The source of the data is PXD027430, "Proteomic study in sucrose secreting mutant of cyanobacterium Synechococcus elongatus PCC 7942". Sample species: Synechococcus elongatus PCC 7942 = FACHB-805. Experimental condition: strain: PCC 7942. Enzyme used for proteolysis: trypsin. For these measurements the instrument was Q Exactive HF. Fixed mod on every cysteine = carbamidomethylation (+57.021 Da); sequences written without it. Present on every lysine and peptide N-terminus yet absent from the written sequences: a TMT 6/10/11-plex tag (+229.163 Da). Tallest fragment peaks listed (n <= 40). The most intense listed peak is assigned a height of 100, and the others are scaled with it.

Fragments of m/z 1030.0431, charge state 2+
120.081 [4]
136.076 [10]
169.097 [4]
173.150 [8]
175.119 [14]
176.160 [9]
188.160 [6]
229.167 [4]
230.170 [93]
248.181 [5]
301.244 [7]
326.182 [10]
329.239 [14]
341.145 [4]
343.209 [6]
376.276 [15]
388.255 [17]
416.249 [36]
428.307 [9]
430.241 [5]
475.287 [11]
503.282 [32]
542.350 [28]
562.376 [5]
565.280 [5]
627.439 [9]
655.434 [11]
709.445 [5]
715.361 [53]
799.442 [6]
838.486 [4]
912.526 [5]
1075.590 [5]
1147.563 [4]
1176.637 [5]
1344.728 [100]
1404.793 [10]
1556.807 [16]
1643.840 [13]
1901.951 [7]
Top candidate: WSPDPATYIANALSPAR, very high
Calculated mass: 2058.0737 Da; Precursor mass error: -1.0 ppm; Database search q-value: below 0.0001; Neutral mass: 2058.072 Da; Order not shown by the fragments: P3-D4, P5-A6, A10-L13, P15-A16
Peak labels: {"1344.728": "y13", "230.170": "cleaved tag", "715.361": "b4", "416.249": "b1", "503.282": "b2", "388.255": "a1", "1556.807": "y15", "175.119": "y1", "1643.840": "y16", "475.287": "a2", "326.182": "y3-NH3", "136.076": "immonium Y", "343.209": "y3", "799.442": "y8", "1075.590": "y10", "912.526": "y9", "1176.637": "y11", "430.241": "y4", "169.097": "internal PA", "1147.563": "b8"}
Likely co-fragmented peptide: VVNIPNELIEFSVK/2 at m/z 1030.11, with y1 376.276, b2 428.307, b3 542.350, y3 562.376, b4 655.434, y4 709.445, y5 838.486, y10 1404.793